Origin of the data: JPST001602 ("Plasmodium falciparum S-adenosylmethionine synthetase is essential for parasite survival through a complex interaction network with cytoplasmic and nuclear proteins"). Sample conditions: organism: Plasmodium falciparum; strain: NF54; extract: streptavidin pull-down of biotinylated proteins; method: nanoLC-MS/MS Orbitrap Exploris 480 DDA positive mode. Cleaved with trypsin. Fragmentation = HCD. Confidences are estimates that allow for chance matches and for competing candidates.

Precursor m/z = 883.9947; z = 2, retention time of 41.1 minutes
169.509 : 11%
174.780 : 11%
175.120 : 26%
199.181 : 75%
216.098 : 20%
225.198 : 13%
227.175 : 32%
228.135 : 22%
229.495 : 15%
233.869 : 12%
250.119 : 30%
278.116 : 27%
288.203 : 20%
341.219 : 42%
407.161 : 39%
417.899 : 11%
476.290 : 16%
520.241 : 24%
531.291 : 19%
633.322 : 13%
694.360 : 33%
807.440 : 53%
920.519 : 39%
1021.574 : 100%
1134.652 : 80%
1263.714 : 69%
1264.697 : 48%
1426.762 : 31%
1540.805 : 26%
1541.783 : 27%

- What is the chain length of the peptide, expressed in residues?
  A total of 14 residues.

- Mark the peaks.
  175.120 [y(1)], 288.203 [y(2)], 531.291 [y(4)], 694.360 [y(5)], 807.440 [y(6)], 920.519 [y(7)], 1021.574 [y(8)], 1134.652 [y(9)], 1263.714 [y(10)], 1426.762 [y(11)], 1540.805 [y(12)], 227.175 [b(2)], 341.219 [b(3)], 633.322 [b(5)], 199.181 [a(2)], 228.135 [int IN], 250.119 [int NY-CO], 278.116 [int NY], 520.241 [int INYE]

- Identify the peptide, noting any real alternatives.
  IINYEITILYNEIR
How sure: 99%
Not ruled out: none in contention